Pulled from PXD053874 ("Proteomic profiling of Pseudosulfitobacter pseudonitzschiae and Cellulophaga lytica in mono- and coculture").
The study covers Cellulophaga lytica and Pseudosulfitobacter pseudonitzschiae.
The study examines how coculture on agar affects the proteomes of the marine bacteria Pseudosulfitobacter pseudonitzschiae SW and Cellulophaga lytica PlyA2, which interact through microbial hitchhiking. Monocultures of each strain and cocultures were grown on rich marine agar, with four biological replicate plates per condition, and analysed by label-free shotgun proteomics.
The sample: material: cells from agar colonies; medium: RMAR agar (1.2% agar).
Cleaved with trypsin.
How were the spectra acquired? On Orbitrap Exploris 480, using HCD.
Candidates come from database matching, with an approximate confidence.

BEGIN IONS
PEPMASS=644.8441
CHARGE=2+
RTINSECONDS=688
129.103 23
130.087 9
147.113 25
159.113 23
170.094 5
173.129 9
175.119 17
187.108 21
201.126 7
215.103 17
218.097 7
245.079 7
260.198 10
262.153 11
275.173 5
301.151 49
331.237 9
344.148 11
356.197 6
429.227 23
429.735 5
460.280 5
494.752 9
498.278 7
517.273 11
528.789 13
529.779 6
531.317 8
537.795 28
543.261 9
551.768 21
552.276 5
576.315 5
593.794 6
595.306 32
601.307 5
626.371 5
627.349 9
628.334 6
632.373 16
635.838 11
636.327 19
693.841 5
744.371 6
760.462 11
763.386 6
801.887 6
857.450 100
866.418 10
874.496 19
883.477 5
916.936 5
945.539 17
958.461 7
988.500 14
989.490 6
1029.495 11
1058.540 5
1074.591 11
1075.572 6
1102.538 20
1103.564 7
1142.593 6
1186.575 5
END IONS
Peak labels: 147.11 -> y1, 260.20 -> y2, 331.24 -> y3, 460.28 -> y4, 531.32 -> y5, 632.37 -> y6, 760.46 -> y7, 874.50 -> y8, 945.54 -> y9, 1074.59 -> y10, 537.80 -> y10²⁺, 595.31 -> y11²⁺, 215.10 -> b2, 344.15 -> b3, 958.46 -> b9, 1029.50 -> b10, 1142.59 -> b11, 129.10 -> y1-H2O, 130.09 -> y1-NH3, 528.79 -> y10-H2O²⁺, 187.11 -> a2, 635.84 -> p-H2O²⁺, 636.33 -> p-NH3²⁺
Assignment: VDEANKTAEALK (0.99)
Modified residues: none
Elemental formula: C54H93N15O21
Calculated mass: 1287.6670 Da
Precursor error: +5.1 ppm
Explained intensity: 41%
Bonds covered: 11 of 11
Protein: Large ribosomal subunit protein bL9 (rplI, F0RHN5)
Location: 62-73
Taxon: Cellulophaga lytica
Cleavage: one end was not made by the enzyme